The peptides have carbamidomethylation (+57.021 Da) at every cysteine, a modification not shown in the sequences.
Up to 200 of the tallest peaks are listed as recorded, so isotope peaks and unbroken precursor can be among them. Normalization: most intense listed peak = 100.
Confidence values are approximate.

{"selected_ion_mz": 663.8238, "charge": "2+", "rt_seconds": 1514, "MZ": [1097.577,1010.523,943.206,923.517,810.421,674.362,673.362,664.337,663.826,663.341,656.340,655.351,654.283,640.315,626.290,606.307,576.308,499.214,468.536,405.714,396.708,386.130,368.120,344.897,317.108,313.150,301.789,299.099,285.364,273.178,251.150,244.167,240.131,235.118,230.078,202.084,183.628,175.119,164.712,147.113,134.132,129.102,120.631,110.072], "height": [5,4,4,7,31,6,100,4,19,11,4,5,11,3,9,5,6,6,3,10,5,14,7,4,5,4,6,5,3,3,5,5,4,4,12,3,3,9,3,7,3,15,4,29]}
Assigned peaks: immonium H (110.072), y1 (175.119), a2 (202.084), b2 (230.078), int. HP (235.118), int. LH (251.150), b3-H2O (299.099), int. PSQ (313.150), b3 (317.108), b4-H2O (386.130), y7-H2O++ (396.708), y7++ (405.714), b5-H2O (499.214), y5 (576.308), y11++ (606.307), a6 (626.290), b6 (654.283), y6-H2O (655.351), y6-NH3 (656.340), p++ (663.826), y6 (673.362), y6 iso1 (674.362), y7 (810.421), y8 (923.517), y9 (1010.523), y10 (1097.577)
Suggested sequence: DNSSLHPSQVSR (prob. 99%)
Formula: C53H87N19O21
Error: +0.5 ppm
Bonds covered: 8 of 11
Order taken from the database: S8-S11

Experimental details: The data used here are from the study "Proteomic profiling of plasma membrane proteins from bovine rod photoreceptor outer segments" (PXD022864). Species in the dataset: Bos taurus and Mus musculus. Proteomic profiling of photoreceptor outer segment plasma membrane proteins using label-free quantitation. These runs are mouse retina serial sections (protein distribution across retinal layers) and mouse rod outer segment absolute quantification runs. The sample: material: retina serial section; section number: 6. Proteins were subjected to digestion with trypsin. Acquired on Q Exactive HF with HCD.